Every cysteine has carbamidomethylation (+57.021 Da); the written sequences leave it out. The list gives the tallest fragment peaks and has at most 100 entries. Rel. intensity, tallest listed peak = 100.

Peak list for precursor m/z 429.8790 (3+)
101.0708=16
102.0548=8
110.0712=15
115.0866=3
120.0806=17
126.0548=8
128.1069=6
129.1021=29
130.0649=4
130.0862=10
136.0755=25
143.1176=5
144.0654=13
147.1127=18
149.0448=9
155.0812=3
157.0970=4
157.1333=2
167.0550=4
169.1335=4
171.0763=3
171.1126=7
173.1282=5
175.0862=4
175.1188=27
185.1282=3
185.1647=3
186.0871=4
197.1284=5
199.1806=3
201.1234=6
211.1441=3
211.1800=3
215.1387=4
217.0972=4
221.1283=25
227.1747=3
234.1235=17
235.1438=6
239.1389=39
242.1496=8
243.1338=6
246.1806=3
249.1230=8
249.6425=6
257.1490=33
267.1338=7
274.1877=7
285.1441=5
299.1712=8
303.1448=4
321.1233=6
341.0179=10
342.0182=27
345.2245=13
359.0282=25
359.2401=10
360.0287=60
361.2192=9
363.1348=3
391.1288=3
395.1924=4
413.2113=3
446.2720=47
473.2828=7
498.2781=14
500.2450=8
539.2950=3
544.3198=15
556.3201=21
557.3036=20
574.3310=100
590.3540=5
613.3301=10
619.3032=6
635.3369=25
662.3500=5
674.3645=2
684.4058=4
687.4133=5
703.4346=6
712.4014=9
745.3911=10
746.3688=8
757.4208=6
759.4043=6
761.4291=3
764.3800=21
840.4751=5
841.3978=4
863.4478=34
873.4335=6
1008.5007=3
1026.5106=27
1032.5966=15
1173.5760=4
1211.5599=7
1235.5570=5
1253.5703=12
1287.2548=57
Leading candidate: NFYVEHHSVR
Probability correct: 0.99
Molecular formula: C58H82N18O16
Mass error: -0.3 ppm
Explained intensity: 23%
Neutral mass: 1286.615 Da
Fragment assignments:
863.4478,y7
175.1188,y1
1026.5106,y8
136.0755,imm(Y)
635.3369,y5
764.3800,y6
120.0806,imm(F)
234.1235,a2
110.0712,imm(H)
498.2781,y4
361.2192,y3
746.3688,y6-H2O
102.0548,imm(E)
274.1877,y2
249.6425,y4^2
1173.5760,y9
1008.5007,y8-H2O

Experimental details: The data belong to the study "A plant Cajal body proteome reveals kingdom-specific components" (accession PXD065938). Sample: Nicotiana benthamiana. Experimental condition: material: leaf nuclear fractions and isolated Cajal bodies; extract: fluorescence-activated sorted nuclei and particles, crosslink reversed; method: label-free, Orbitrap Exploris 480, top20 HCD; pooled peak list. enzyme=trypsin. Charge deconvolution was applied to those fragments whose charge was readable.